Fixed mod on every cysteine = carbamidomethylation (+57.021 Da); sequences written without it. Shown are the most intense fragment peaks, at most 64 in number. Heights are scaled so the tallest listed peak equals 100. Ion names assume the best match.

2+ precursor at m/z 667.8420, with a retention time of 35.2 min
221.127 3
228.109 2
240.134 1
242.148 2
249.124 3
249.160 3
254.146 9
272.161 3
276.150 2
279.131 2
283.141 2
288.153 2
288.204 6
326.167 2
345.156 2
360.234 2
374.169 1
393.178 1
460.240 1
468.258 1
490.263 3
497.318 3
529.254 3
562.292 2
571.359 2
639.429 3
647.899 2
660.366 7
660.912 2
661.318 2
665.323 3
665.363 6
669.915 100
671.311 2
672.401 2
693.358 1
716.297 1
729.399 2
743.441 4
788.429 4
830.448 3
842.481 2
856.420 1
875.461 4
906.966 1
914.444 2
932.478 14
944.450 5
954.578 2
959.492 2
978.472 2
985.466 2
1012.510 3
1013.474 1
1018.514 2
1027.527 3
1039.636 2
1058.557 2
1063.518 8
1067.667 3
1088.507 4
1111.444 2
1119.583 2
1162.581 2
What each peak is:
y(2): 288.204
y(4): 490.263
y(6): 660.366
y(7): 788.429
y(8): 875.461
y(9): 932.478
y(10): 1063.518
y(11): 1162.581
b(3): 272.161
b(10)-H2O: 914.444
Proposed peptide: ATVMGSQGLSDIR
Probability correct: 0.99
Competing matches: none in contention
Chemical formula: C54H95N17O20S
Backbone bonds with an ion: 8 of 12
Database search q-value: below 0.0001
Observed mass: 1333.669 Da

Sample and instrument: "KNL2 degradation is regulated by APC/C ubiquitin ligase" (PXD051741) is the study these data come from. Sample origin: Arabidopsis thaliana. Protein cleavage by trypsin. Note that the instrument was maXis.